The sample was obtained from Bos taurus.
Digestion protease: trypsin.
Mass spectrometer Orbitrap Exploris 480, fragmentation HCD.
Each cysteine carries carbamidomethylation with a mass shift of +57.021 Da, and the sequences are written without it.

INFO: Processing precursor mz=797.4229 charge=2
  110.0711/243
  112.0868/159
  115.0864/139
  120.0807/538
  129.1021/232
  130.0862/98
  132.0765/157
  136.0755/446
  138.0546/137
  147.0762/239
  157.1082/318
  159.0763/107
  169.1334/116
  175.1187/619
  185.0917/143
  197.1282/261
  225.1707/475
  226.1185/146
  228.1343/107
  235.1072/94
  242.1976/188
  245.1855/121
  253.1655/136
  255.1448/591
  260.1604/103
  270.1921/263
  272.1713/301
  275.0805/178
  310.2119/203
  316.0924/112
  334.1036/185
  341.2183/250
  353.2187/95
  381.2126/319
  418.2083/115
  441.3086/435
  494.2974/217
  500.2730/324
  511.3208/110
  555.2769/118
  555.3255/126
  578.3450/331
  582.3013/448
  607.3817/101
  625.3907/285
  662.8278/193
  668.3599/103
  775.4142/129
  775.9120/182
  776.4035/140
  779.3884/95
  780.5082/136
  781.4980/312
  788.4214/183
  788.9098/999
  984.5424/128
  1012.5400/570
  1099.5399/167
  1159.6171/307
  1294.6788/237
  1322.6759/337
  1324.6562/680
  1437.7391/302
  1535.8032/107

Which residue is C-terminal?
Arginine, written R.

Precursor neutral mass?
Applying (m/z − 1.00728) × 2 yields 1592.831 Da.

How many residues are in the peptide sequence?
The peptide has 13 residues.

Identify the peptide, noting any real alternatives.
RIPQSTLSEFYPR
Probability: 0.99

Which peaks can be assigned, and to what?
imm R-17 112.0868, imm F 120.0807, imm Y 136.0755, y1-18 157.1082, y1 175.1187, PQ internal 226.1185, a2 242.1976, b2-17 253.1655, y2-17 255.1448, b2 270.1921, y2 272.1713, y3-17 418.2083, y4 582.3013, y11^2+ 662.8278, p-18^2+ 788.4214, p-17^2+ 788.9098, a9 984.5424, b9 1012.5400, y9 1099.5399, b10 1159.6171, a11 1294.6788, b11 1322.6759, y11 1324.6562, y12 1437.7391